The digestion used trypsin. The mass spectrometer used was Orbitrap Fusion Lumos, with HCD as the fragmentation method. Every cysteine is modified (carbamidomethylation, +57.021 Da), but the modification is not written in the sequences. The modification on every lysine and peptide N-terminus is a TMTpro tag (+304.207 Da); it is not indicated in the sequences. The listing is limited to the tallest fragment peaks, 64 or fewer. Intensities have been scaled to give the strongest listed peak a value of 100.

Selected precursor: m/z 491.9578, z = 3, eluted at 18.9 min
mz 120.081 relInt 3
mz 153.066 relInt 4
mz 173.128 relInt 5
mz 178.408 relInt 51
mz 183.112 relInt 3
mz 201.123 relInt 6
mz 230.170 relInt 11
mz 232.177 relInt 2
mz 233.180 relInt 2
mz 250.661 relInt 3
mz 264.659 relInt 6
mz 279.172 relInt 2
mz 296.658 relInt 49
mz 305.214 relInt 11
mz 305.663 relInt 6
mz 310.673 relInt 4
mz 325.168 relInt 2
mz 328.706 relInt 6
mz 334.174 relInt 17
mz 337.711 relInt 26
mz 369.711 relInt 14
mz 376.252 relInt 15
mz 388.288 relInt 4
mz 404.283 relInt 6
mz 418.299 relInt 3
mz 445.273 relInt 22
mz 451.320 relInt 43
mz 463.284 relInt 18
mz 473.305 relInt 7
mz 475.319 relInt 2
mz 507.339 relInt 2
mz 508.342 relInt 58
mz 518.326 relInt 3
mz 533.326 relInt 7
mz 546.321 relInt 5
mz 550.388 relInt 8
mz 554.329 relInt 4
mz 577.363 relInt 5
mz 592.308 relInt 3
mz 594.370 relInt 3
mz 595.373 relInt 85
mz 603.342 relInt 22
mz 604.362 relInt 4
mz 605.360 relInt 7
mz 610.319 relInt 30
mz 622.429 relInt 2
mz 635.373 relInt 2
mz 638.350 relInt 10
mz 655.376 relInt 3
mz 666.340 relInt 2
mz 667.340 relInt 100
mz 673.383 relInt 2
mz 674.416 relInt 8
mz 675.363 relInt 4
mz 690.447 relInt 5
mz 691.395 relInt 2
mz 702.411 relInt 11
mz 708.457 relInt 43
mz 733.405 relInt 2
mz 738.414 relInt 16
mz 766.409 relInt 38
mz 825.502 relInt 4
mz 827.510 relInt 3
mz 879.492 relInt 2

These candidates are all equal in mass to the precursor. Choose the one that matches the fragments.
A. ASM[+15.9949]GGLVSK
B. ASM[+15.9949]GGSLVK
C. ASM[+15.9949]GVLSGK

Choice C (ASM[+15.9949]GVLSGK). How many b and y ions does each candidate match? 5 for A, 6 for B and 10 for C.

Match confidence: 0.99
Fragment annotation: 451.320: y1; 508.342: y2; 595.373: y3; 708.457: y4; 376.252: b1; 463.284: b2; 610.319: b3; 667.340: b4; 766.409: b5; 879.492: b6; 577.363: y3-H2O; 690.447: y4-H2O; 445.273: b2-H2O; 546.321: b3-CH4SO; 592.308: b3-H2O; 603.342: b4-CH4SO; 702.411: b5-CH4SO; 738.414: a5; 173.128: internal LS-CO; 183.112: internal LS-H2O; 201.123: internal LS; 305.214: cleaved tag